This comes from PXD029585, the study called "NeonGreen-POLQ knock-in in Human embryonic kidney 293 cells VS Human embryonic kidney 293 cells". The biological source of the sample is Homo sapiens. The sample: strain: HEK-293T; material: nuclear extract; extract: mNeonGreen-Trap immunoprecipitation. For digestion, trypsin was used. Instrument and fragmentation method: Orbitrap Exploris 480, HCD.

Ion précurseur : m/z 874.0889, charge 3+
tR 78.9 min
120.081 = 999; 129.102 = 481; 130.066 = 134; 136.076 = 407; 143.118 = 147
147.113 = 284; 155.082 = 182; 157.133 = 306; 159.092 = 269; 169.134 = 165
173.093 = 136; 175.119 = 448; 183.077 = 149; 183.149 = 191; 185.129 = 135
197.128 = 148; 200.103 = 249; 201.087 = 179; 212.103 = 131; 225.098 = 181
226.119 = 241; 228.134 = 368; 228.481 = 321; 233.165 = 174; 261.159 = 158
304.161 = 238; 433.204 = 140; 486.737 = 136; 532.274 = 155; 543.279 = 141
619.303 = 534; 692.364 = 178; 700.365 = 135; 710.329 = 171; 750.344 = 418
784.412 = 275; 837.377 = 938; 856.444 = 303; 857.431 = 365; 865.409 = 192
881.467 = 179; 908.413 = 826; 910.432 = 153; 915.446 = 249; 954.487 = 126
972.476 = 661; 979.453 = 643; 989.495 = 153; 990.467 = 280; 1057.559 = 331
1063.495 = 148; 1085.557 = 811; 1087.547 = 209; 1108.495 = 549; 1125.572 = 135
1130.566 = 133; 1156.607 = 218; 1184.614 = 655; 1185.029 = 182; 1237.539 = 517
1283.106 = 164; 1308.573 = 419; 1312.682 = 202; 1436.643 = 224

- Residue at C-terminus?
  Arginine, written R.

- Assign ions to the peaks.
  y1 = 175.119, y2 = 304.161, y3 = 433.204, y4 = 532.274, y5 = 619.303, y6 = 750.344, y7 = 837.377, y8 = 908.413, y9 = 979.453, y10 = 1108.495, y11 = 1237.539, y12 = 1308.573, y13 = 1436.643, b6 = 784.412, b7 = 915.446, b8 = 972.476, b8++ = 486.737, b9 = 1085.557, b9++ = 543.279, b10 = 1184.614, b11 = 1312.682, b12++ = 692.364, a9 = 1057.559, int. AE-CO = 173.093, int. AE-H2O = 183.077, int. AQ = 200.103, int. AE = 201.087, int. VQ = 228.134, immonium W = 159.092

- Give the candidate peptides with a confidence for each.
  {"LRAQWEMGIVQAEEAASMSVEER": 0.99}

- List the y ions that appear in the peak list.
  y1, y2, y3, y4, y5, y6, y7, y8, y9, y10, y11, y12 and y13.